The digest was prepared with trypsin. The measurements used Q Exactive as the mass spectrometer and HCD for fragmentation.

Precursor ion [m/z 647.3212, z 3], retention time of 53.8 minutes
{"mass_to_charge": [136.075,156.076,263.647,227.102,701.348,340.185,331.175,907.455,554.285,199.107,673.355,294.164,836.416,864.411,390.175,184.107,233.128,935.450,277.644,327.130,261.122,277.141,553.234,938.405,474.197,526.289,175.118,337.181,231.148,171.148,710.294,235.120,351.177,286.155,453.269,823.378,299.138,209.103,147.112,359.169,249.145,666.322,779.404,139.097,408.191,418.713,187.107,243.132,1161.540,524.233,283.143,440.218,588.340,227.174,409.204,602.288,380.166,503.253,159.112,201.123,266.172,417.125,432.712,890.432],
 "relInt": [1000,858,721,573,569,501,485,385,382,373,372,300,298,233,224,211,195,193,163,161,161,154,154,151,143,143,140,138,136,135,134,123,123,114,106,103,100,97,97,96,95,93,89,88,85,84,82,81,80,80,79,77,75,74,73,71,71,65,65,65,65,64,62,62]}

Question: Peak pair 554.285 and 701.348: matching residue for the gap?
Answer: The difference is 147.063, which corresponds to phenylalanine (F), residue mass 147.068.

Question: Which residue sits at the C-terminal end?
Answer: Histidine, written H.

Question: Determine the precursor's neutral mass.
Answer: Result 1938.942 Da; calc: (m/z − 1.00728) × 3.

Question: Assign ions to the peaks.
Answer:
156.076,y1
390.175,y3
553.234,y4
666.322,y5
779.404,y6
503.253,y8++
294.164,b2
554.285,b4
277.644,b4++
701.348,b5
351.177,b5++
864.411,b6
432.712,b6++
935.450,b7
1161.540,b9
209.103,y2-H2O
890.432,y7-H2O
277.141,b2-NH3
187.107,b3-H2O++
266.172,a2
526.289,a4
673.355,a5
836.416,a6
907.455,a7
340.185,int PEL
408.191,int PYF
440.218,int LYY
453.269,int PELL
474.197,int YFY
136.075,Y immonium

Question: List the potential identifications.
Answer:
1) RHPYFYAPELLYYAH - 99%